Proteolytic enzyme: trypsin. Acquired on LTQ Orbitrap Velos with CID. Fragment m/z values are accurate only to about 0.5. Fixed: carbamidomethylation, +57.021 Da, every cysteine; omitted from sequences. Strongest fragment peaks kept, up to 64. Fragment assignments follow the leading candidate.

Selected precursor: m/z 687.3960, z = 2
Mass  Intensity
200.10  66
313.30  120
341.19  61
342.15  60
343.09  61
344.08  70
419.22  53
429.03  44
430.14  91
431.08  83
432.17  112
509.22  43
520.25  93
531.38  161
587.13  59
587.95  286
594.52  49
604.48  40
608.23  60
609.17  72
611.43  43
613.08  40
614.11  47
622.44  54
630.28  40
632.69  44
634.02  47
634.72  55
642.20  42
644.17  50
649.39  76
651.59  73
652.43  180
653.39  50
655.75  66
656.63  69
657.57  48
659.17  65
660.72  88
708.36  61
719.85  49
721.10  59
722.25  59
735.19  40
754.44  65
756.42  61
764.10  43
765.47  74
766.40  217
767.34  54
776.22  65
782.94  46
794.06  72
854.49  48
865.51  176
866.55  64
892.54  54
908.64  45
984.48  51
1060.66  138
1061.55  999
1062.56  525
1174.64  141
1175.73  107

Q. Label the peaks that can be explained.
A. 419.22 y3 +FSR(+10.01), 520.25 y4 +T, 766.40 y6 +VF, 865.51 y7 +V, 1061.55 y9 +PV, 531.38 y9++, 1174.64 y10 +L, 587.95 y10++, 200.10 b2 +AQ, 313.30 b3 +L, 509.22 b5 +PV, 854.49 b8 +VVF, 649.39 y5-H2O, 767.34 y6 isotope, 866.55 y7 isotope, 1062.56 y9 isotope, 1175.73 y10 isotope

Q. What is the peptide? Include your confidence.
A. AQLPVVVFTFSR(+10.01)
Confidence: firm, 99%